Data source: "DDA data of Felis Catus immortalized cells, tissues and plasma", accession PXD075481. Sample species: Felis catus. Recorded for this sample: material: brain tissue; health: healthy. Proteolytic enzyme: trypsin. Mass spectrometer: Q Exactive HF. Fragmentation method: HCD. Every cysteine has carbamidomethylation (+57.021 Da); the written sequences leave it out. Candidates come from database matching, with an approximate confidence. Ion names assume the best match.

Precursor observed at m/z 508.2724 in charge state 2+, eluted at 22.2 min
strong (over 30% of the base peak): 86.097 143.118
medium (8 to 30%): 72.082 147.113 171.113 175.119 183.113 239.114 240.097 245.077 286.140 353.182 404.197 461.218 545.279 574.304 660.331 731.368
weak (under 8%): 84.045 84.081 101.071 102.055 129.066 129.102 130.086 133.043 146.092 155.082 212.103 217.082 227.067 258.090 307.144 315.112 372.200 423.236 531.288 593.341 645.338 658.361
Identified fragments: immonium Q-NH3 at 84.045 | immonium K-NH3 at 84.081 | immonium L/I at 86.097 | a1 at 101.071 | y1-H2O at 129.102 | y1-NH3 at 130.086 | immonium C(cam) at 133.043 | int. IG-CO at 143.118 | y1 at 147.113 | int. GP at 155.082 | int. IG at 171.113 | b2-H2O at 239.114 | b2-NH3 at 240.097 | int. PC at 258.090 | y2 at 307.144 | int. GPC at 315.112 | b3-NH3 at 353.182 | y3 at 404.197 | b4-H2O at 423.236 | y4 at 461.218 | y5 at 574.304 | b6-H2O at 593.341 | y6 at 645.338
What it could be:
- QQLAIGPCK picked at isotope +1 - fairly high
- EDLLNNAAR - very low
More than one peptide fits the precursor and some of the fragments.
Modified residues: only the fixed ones | Molecular formula: C43H75N13O13S | Theoretical neutral mass: 1013.5328 Da | Matched intensity: 68% | Neutral mass: 1014.530 Da (M+1 peak)
Another precursor seems to contribute: DGLAEEVQR [z=2] - y1 at 175.119 | b3 at 286.140 | y4 at 531.288 | y5 at 660.331 | y6 at 731.368